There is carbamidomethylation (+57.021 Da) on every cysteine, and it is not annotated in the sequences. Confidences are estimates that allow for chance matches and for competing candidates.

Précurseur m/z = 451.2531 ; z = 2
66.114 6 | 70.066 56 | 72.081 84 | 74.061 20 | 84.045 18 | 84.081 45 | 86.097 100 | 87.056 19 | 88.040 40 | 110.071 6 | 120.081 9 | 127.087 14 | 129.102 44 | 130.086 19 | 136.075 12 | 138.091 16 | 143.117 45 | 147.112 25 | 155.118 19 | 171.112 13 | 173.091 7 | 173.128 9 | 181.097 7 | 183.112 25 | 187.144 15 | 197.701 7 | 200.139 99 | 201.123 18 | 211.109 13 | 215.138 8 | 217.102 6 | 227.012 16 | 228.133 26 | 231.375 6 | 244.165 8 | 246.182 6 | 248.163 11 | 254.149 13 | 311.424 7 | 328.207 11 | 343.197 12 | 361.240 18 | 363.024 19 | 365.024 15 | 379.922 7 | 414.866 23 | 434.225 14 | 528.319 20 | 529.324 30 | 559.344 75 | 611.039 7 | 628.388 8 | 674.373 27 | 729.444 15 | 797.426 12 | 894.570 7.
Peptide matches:
* NLDPTLTK, secure, 98%
Modifications: none; Elemental formula: C39H68N10O14; Precursor error: +0.0 ppm; Intensity explained: 52%; Cleavages seen: 5 of 7; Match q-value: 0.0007; Observed mass: 900.492 Da
Labelled peaks: {"147.112": "y1", "248.163": "y2", "361.240": "y3", "559.344": "y5", "674.373": "y6", "228.133": "b2", "129.102": "y1-H2O", "130.086": "y1-NH3", "211.109": "b2-NH3", "87.056": "a1", "200.139": "a2", "70.066": "imm P", "74.061": "imm T", "84.081": "imm K-NH3", "86.097": "imm L/I", "88.040": "imm D"}

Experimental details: Source species: Flavobacterium johnsoniae. Experimental condition: strain: CJ1827 (streptomycin-resistant derivative of ATCC 17061); material: cell lysate; medium: Casitone Yeast Extract (CYE); extract: anti-GFP co-immunoprecipitation after DSSO cross-linking. Protease used: trypsin. Run on Q Exactive Plus. Peaks come from MaxQuant's processed lists, in which most multiply charged fragments are given as 1+.